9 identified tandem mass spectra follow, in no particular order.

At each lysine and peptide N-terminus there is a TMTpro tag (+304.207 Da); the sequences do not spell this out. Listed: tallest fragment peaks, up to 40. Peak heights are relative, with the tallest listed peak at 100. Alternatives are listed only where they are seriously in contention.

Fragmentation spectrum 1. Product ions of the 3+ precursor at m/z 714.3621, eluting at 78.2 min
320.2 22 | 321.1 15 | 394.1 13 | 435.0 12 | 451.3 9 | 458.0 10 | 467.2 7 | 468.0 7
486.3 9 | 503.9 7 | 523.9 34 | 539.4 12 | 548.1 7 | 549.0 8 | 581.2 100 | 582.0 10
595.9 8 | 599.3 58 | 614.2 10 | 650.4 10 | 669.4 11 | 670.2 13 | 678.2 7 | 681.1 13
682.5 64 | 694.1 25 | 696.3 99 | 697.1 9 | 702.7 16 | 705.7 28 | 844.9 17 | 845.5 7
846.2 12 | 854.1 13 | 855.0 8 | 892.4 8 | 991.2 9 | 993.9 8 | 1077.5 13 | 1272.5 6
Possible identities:
1. LEESSTIGQDQTLMER, 0.90
Mods: only the fixed ones
Peak assignments:
  435.0 y3
  539.4 y9^2+
  548.1 y4
  595.9 y10^2+
  682.5 b10^2+
  844.9 b13-18^2+
  892.4 y7
  1077.5 y9

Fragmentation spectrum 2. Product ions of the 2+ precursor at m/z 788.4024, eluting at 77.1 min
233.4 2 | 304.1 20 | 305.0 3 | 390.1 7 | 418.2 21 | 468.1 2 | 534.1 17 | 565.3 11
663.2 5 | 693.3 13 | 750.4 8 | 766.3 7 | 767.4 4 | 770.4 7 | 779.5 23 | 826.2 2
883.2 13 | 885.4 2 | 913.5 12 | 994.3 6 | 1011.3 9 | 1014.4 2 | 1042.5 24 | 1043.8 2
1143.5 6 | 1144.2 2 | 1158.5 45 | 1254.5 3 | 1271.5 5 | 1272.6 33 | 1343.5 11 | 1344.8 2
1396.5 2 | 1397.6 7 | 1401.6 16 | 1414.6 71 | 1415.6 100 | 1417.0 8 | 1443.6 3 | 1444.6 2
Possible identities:
1. LFQGYETEER, 0.99
Mods: only the fixed ones
Peak assignments:
  304.1 y2
  390.1 a1
  418.2 b1
  534.1 y4
  565.3 b2
  663.2 y5
  693.3 b3
  750.4 b4
  779.5 p-18^2+
  826.2 y6
  883.2 y7
  885.4 a5
  913.5 b5
  994.3 y8-17
  1011.3 y8
  1042.5 b6
  1143.5 b7
  1158.5 y9
  1254.5 b8-18
  1272.6 b8
  1401.6 b9

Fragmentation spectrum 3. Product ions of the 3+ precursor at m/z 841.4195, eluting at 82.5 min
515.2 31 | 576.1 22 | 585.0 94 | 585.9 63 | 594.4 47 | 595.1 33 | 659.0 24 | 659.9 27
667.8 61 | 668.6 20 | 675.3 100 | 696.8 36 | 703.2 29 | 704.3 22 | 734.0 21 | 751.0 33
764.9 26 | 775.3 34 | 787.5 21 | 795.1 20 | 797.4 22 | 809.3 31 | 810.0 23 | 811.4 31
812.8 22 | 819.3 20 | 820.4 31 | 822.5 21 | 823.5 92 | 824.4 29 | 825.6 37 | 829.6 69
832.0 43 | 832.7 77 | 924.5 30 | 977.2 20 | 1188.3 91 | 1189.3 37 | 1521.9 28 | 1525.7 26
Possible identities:
1. GSLIPEGATGFPDQGNTGENTR, 0.90
Mods: only the fixed ones
Peak assignments:
  576.1 y5
  595.1 y11^2+
  659.0 b11-18^2+
  667.8 b11^2+
  675.3 b4
  696.8 y13^2+
  764.9 b13-18^2+
  811.4 y16^2+
  924.5 y18^2+

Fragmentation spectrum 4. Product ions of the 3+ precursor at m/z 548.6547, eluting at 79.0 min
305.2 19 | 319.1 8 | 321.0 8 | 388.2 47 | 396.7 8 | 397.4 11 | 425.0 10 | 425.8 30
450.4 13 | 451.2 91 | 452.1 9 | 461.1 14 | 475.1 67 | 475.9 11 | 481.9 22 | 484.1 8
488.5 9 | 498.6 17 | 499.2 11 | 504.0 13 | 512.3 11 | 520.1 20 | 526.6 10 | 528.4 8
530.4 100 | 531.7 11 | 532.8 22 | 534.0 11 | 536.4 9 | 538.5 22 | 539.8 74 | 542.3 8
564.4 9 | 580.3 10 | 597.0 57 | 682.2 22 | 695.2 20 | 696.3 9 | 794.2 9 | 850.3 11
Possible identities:
1. TYLPAVDEK, 0.99
Mods: only the fixed ones
Peak assignments:
  397.4 y4^2+
  425.8 b5^2+
  451.2 y1
  452.1 y1 M+1
  475.1 b6^2+
  481.9 y6^2+
  532.8 b7^2+
  538.5 y7^2+
  580.3 y2
  597.0 b8^2+
  682.2 b3
  695.2 y3
  696.3 y3 M+1
  794.2 y4
  850.3 b5

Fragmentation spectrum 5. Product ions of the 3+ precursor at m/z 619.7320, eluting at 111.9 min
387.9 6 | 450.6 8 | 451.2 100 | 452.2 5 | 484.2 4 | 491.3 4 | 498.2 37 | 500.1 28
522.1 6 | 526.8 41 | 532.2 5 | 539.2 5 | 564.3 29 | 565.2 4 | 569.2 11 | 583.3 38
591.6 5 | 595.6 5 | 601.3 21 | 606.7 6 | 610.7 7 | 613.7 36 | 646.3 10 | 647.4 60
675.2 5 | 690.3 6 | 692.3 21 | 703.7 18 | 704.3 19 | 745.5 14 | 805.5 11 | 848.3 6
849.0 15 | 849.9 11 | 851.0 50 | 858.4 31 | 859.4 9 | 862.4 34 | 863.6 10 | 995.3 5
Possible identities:
1. VIEVLHGLQLK, 0.99
Mods: only the fixed ones
Peak assignments:
  451.2 y1
  452.2 y1 M+1
  498.2 b6^2+
  500.1 y6^2+
  526.8 b7^2+
  564.3 y2
  565.2 y2 M+1
  583.3 b8^2+
  613.7 p-18^3+
  646.3 b3
  647.4 b9^2+
  692.3 y3
  704.3 b10^2+
  745.5 b4
  805.5 y4
  858.4 b5
  859.4 b5 M+1
  862.4 y5
  863.6 y5 M+1

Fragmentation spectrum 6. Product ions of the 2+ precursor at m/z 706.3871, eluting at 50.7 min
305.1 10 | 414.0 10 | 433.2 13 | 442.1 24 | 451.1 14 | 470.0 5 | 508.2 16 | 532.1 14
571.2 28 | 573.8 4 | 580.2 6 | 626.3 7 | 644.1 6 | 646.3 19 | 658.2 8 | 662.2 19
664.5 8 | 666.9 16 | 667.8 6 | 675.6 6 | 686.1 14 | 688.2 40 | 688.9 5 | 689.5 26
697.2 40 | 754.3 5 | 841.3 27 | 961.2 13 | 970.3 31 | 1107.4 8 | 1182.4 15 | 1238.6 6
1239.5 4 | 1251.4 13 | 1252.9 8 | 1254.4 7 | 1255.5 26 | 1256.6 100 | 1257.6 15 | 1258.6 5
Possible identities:
1. HESSSEK, 0.99
Mods: only the fixed ones
Peak assignments:
  414.0 a1
  433.2 y1-18
  442.1 b1
  451.1 y1
  571.2 b2
  580.2 y2
  658.2 b3
  697.2 p-18^2+
  754.3 y4
  841.3 y5
  961.2 b6
  970.3 y6

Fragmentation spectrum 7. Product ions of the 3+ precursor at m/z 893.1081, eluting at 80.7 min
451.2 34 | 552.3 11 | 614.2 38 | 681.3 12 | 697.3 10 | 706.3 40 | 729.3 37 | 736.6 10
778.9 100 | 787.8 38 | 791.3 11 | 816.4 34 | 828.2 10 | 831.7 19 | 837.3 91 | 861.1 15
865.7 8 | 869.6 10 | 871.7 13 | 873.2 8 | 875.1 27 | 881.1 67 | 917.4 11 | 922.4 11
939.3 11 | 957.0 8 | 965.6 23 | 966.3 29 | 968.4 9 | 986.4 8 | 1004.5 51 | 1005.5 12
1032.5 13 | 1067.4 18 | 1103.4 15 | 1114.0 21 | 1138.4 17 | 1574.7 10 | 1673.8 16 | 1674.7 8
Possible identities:
1. EGGIDYQAGDTYVSTSDYK, 0.99
Mods: only the fixed ones
Peak assignments:
  451.2 y1
  552.3 y7^2+
  614.2 y2
  697.3 b11-18^2+
  706.3 b11^2+
  729.3 y3
  778.9 b12-18^2+
  787.8 b12^2+
  816.4 y4
  828.2 b13-18^2+
  837.3 b13^2+
  869.6 y13^2+
  871.7 b14-18^2+
  881.1 b14^2+
  917.4 y5
  922.4 b15-18^2+ or b6-17
  939.3 b6
  966.3 b16-18^2+ or b16-17^2+
  986.4 y6-18
  1004.5 y6
  1005.5 y6 M+1
  1032.5 b17^2+
  1067.4 b7
  1103.4 y7
  1138.4 b8
  1574.7 b12
  1673.8 b13
  1674.7 b13 M+1

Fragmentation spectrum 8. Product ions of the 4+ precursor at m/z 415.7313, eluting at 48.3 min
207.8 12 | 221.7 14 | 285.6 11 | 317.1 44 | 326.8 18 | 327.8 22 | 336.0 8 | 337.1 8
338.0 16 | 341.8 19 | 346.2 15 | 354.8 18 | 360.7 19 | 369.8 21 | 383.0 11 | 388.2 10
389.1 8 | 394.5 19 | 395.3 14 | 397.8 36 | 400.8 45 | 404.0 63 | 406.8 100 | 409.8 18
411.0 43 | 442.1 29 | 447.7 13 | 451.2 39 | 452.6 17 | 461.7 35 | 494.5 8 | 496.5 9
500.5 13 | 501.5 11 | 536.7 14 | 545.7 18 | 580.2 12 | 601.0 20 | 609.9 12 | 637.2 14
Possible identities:
1. HQNTHTGEK, 0.95
Mods: only the fixed ones
Peak assignments:
  221.7 b1^2+
  285.6 b2^2+
  369.8 y4^2+
  404.0 b8^3+
  406.8 y8^3+
  411.0 p-18^4+
  442.1 b1
  451.2 y1
  461.7 b5^2+
  545.7 y7^2+
  580.2 y2
  609.9 y8^2+
  637.2 y3

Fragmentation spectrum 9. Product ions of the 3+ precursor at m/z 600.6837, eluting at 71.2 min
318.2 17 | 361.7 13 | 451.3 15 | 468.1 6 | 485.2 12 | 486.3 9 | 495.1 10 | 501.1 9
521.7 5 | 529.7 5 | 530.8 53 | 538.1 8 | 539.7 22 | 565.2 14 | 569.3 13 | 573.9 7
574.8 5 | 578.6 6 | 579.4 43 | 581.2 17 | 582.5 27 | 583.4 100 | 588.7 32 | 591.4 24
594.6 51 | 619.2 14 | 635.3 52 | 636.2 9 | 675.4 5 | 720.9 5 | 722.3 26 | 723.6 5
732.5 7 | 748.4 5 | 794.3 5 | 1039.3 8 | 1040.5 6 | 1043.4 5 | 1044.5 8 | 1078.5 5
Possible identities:
1. IQSSLSSASPSK, 0.90
Mods: only the fixed ones
Peak assignments:
  318.2 y3^2+
  361.7 y4^2+
  451.3 y1
  495.1 b7-18^2+
  530.8 b8-18^2+
  538.1 y2
  539.7 b8^2+
  583.4 b9^2+
  594.6 p-18^3+
  619.2 y10-17^2+ or y10-18^2+
  635.3 y3
  636.2 y3 M+1
  675.4 b11^2+
  722.3 y4
  1078.5 b8

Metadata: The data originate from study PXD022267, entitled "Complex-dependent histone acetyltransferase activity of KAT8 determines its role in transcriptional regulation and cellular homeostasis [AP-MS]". Sample: Homo sapiens. Conditions of this sample: strain: THP-1; material: cells, anti-FLAG immunoprecipitate; treatment: anti-FLAG pull-down; mixed bait: parental, FLAG-KANSL2, FLAG-KANSL3, FLAG-KAT8. Cleaved with trypsin. Note that the data were acquired on Orbitrap Fusion Lumos with CID fragmentation. Fragments were measured at unit resolution, so match them within 0.5 m/z.